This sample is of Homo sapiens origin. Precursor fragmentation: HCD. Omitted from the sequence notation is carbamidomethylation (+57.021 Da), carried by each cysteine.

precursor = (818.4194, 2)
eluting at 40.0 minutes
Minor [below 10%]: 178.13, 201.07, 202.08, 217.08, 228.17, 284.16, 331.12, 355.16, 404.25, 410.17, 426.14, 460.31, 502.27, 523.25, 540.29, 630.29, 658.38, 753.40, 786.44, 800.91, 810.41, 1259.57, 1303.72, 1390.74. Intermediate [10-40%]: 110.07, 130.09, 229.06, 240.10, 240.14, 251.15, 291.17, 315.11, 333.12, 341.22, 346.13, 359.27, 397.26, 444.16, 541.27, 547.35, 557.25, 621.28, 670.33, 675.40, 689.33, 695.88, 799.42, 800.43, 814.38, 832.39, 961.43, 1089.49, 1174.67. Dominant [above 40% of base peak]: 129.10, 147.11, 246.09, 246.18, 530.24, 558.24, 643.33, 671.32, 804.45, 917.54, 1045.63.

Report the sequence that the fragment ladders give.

Precursor (2+) at m/z 818.4194: neutral mass 1634.824 Da.

y ladder, starting at 19.018 for water plus a proton, read from the C-terminus:
y1 147.11: +128.09 = K
y2 246.18: +99.07 = V
y3 359.27: +113.09 = L/I
y4 460.31: +101.04 = T
y5 547.35: +87.04 = S
y6 675.40: +128.05 = Q
y7 804.45: +129.05 = E
y8 917.54: +113.09 = L/I
y9 1045.63: +128.09 = K
y10 1174.67: +129.04 = E
y11 1303.72: +129.05 = E
y12 1390.74: +87.02 = S
From the final y ion to the full peptide (MH+): 245.09 = a gap that fits M + N (order open)

We read the b series from the N-terminus, starting from a proton (1.007):
b2 246.09: +245.08 = a gap that fits M + N (order open)
b3 333.12: +87.03 = S
b(n) 832.39: +499.27 = a gap that this step does not resolve
b(n) 961.43: +129.04 = E
b(n) 1089.49: +128.06 = Q

Together the steps give <245.08>SEEKLEQSTLVK, with each open stretch written as its mass. L stands for leucine or isoleucine, which have the same mass.

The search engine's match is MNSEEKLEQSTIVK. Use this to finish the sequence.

245.08: MN, 245.083 by calculation
The whole peptide comes to 1634.819 Da, against 1634.824 measured.

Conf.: 99%
Labelled peaks: y1-H2O 129.10; y8 917.54; y2 246.18; y7 804.45; y1 147.11; b2 246.09; y9 1045.63; y1-NH3 130.09; b7 832.39; y5 547.35; y6 675.40; y10 1174.67; y3 359.27; b8 961.43; y12(2+) 695.88; b3 333.12; SEE internal 346.13; b4-H2O 444.16; b3-H2O 315.11; b7-H2O 814.38; b2-NH3 229.06; b9 1089.49; NS internal 202.08; SE internal 217.08; y4 460.31; b11-H2O(2+) 630.29; b11-H2O 1259.57; y12 1390.74; y2-H2O 228.17; y6-NH3 658.38; NSE internal 331.12; y11 1303.72; y7-H2O 786.44